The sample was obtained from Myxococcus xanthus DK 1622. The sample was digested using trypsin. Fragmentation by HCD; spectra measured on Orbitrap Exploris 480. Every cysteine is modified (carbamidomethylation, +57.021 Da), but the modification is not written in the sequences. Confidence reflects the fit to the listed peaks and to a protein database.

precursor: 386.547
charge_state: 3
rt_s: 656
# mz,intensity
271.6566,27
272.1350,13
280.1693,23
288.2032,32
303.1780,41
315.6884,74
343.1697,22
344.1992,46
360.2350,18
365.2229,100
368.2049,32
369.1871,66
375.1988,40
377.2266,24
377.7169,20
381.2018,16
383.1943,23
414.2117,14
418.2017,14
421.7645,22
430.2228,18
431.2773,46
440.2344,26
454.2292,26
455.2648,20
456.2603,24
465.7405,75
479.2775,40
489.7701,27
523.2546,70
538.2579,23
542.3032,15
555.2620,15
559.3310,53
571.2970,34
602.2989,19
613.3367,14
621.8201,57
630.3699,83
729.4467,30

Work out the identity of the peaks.
271.6566 (y5-NH3²⁺); 280.1693 (y5²⁺); 315.6884 (y6²⁺); 360.2350 (y3); 365.2229 (y7²⁺); 421.7645 (y8²⁺); 431.2773 (y4); 479.2775 (y9²⁺); 542.3032 (y5-NH3); 559.3310 (y5); 613.3367 (y6-NH3); 630.3699 (y6)

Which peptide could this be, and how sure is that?
EADIVAQAGRK
Reliability: almost certain, 99%

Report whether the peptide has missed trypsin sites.
Missed sites: 1, after R10.

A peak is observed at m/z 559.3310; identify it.
The peak at m/z 559.3310 is assigned to y5, which represents the last 5 residues (QAGRK), charge 1+.